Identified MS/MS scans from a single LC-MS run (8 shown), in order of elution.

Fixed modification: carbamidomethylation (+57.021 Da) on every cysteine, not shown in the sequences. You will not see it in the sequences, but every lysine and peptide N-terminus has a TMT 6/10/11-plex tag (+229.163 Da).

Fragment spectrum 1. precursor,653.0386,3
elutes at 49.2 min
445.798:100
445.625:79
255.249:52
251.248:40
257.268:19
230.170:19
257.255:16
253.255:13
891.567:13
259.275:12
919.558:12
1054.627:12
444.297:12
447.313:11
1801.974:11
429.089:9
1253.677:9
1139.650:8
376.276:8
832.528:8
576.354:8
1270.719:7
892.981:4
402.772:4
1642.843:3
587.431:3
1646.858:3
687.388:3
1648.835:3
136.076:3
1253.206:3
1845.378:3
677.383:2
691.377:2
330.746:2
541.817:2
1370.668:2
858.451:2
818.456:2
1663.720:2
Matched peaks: 136.076: imm(Y) | 230.170: cleaved tag | 376.276: y(1) | 447.313: y(2) | 541.817: b(6)++ | 576.354: y(3) | 587.431: b(1) | 687.388: y(4)-NH3 | 691.377: b(9)++ | 818.456: y(5) | 832.528: b(4) | 858.451: y(6)-NH3 | 891.567: a(5) | 919.558: b(5) | 1139.650: b(7) | 1253.677: b(8) | 1370.668: y(11)
Peptide matches: {"KTGSSYGNQEAK": "99%"}
Elemental formula: C76[13C]12H144N19[15N]3O27 | Mass error: +2.8 ppm | Intensity explained: 22% | From protein: 1-acylglycerol-3-phosphate O-acyltransferase 3 (A0A3Q2D6Z4) | Protein positions: 363-374 | Taxon: Cyprinodon variegatus

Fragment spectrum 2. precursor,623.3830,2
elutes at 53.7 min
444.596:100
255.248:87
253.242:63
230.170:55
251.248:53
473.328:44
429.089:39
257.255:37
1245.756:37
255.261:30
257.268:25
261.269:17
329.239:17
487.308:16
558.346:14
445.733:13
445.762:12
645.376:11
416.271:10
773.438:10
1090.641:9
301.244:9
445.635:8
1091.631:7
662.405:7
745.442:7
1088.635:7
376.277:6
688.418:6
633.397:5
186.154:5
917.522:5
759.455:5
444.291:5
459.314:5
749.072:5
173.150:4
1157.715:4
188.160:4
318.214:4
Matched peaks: 230.170: cleaved tag | 301.244: a(1) | 329.239: b(1) | 376.277: y(1) | 416.271: b(2) | 459.314: a(3) | 473.328: y(2) | 487.308: b(3) | 558.346: b(4) | 645.376: b(5) | 688.418: y(4) | 745.442: a(6) | 759.455: y(5) | 773.438: b(6) | 917.522: y(7) | 1245.756: precursor
Peptide matches: {"VSAASQPK": "99%"}
Elemental formula: C49[13C]8H98N12[15N]2O16 | Mass error: +1.6 ppm | Intensity explained: 32% | From protein: MAP7 domain containing 1a (MAP7D1, A0A3Q2D883) | Protein positions: 677-684 | Taxon: Cyprinodon variegatus

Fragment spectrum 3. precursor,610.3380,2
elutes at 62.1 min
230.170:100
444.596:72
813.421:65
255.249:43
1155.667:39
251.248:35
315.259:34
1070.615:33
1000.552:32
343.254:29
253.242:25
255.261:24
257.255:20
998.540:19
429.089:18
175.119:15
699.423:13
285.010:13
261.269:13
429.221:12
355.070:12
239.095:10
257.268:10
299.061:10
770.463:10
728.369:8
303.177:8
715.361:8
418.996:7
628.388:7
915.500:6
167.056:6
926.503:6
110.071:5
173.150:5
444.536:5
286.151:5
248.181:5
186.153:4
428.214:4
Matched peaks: 175.119: y(1) | 230.170: cleaved tag | 286.151: y(2)-NH3 | 303.177: y(2) | 315.259: a(1) | 343.254: b(1) | 628.388: b(4) | 699.423: b(5) | 770.463: b(6) | 813.421: y(8)-CH4SO
Peptide matches: {"LPTSAAM[+15.9949]QR": "99%"}
Elemental formula: C48[13C]4H91N14[15N]O16S | Mass error: +1.7 ppm | Intensity explained: 36% | From protein: Flavin-containing monooxygenase (A0A3Q2DRW9) | Protein positions: 158-166 | Taxon: Cyprinodon variegatus

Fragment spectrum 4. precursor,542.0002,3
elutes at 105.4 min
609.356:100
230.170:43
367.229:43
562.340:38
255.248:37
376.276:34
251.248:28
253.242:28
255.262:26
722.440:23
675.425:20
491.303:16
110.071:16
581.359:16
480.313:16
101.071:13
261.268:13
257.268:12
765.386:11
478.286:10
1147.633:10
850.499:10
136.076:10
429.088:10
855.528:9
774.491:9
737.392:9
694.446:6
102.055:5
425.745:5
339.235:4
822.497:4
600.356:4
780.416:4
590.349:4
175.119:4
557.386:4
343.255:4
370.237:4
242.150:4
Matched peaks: 101.071: imm(Q) | 102.055: imm(E) | 110.071: imm(H) | 230.170: cleaved tag | 242.150: internal IQ | 339.235: a(1) | 367.229: b(1) | 376.276: y(1) | 480.313: b(2) | 491.303: y(2) | 562.340: y(3) | 581.359: a(3) | 609.356: b(3) | 675.425: y(4) | 694.446: a(4) | 722.440: b(4) | 774.491: y(5) | 850.499: b(5)
Peptide matches: {"HIEIQVLADK": "99%"}
Elemental formula: C68[13C]8H128N16[15N]2O20 | Mass error: +1.6 ppm | Intensity explained: 62%

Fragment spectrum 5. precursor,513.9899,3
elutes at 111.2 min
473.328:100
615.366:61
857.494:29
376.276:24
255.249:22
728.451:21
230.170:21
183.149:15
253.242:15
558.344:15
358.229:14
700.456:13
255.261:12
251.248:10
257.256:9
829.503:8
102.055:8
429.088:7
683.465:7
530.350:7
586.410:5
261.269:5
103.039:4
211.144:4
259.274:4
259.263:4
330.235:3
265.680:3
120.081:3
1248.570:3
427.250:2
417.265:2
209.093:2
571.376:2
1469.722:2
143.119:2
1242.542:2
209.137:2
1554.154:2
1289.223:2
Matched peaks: 102.055: imm(E) | 183.149: internal PL-CO | 211.144: internal PL | 230.170: cleaved tag | 330.235: a(1) | 358.229: b(1) | 376.276: y(1) | 417.265: a(2) | 427.250: b(2)-H2O | 473.328: y(2) | 530.350: a(3) | 558.344: b(3) | 586.410: y(3) | 615.366: b(4) | 683.465: y(4) | 700.456: a(5) | 728.451: b(5) | 829.503: a(6) | 857.494: b(6)
Peptide matches: {"QSIGLEPLPK": "99%"}
Elemental formula: C65[13C]8H124N14[15N]2O19 | Mass error: +2.7 ppm | Intensity explained: 75%

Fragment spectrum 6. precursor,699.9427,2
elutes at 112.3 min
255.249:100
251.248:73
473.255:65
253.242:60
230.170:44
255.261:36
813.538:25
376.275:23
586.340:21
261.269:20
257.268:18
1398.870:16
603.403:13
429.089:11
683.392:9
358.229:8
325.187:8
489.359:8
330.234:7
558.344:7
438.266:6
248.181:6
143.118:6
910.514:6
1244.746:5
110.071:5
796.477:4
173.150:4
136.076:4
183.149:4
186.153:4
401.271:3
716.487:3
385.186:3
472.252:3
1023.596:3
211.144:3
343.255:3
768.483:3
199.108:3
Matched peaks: 230.170: cleaved tag | 325.187: internal PIN | 330.234: a(1) | 358.229: b(1) | 376.275: y(1) | 473.255: b(2) | 489.359: y(2) | 558.344: a(3) | 586.340: b(3) | 603.403: y(3) | 683.392: b(4) | 716.487: y(4) | 768.483: a(5) | 796.477: b(5) | 813.538: y(5) | 910.514: b(6) | 1023.596: b(7) | 1398.870: precursor
Peptide matches: {"QDLPINIK": "99%"}
Elemental formula: C58[13C]8H113N13[15N]2O17 | Mass error: +4.3 ppm | Intensity explained: 42% | From protein: Cytosolic non-specific dipeptidase (A0A3Q2FMK7) | Protein positions: 152-159 | Taxon: Cyprinodon variegatus

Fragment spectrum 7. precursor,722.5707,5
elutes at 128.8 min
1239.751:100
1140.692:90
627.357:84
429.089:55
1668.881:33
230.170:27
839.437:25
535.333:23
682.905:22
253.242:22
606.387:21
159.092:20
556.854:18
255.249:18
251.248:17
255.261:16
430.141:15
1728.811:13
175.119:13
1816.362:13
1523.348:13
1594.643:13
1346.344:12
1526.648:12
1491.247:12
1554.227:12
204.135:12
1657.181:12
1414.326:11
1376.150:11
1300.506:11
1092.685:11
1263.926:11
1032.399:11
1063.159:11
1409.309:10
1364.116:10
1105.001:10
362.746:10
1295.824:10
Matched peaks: 159.092: imm(W) | 175.119: y(1) | 230.170: cleaved tag | 362.746: b(2)++ | 430.141: internal PCGD | 535.333: b(5)++ | 627.357: y(5) | 839.437: y(7) | 1140.692: b(6) | 1239.751: b(7) | 1668.881: b(11)
Peptide matches: {"HKPFTAVPCGDLTETWNEVEPDPNQLR": "90%"}
Elemental formula: C154[13C]8H248N40[15N]2O49S | Mass error: +1.0 ppm | Intensity explained: 51% | From protein: Homogentisate 1,2-dioxygenase (A0A3Q2CKA6) | Protein positions: 70-96 | Taxon: Cyprinodon variegatus

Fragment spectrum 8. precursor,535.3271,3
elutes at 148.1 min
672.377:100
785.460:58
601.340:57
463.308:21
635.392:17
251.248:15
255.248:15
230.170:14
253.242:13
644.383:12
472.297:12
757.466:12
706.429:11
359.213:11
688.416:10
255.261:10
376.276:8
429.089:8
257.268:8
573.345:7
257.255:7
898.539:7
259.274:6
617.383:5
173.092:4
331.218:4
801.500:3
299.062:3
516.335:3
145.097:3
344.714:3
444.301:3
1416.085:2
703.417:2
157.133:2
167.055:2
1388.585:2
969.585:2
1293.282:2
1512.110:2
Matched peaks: 145.097: internal AT-CO | 173.092: internal AT | 230.170: cleaved tag | 331.218: a(1) | 344.714: y(5)-H2O++ | 359.213: b(1) | 376.276: y(1) | 444.301: a(2) | 463.308: y(2) | 472.297: b(2) | 516.335: y(3)-H2O | 573.345: a(3) | 601.340: b(3) | 617.383: y(4)-H2O | 635.392: y(4) | 644.383: a(4) | 672.377: b(4) | 688.416: y(5)-H2O | 706.429: y(5) | 757.466: a(5) | 785.460: b(5) | 801.500: y(6)-H2O | 898.539: b(6) | 969.585: b(7)
Peptide matches: {"ELEALLATASK": "99%"}
Elemental formula: C66[13C]8H128N14[15N]2O22 | Mass error: -0.2 ppm | Intensity explained: 79%

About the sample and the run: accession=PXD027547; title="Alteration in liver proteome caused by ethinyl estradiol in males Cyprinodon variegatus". Sample source (organism): Cyprinodon variegatus. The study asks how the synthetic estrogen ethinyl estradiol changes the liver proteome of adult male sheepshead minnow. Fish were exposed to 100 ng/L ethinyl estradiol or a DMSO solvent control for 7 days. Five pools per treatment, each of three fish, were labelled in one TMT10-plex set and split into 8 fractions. The sample was digested using trypsin. Acquired on LTQ Orbitrap Elite.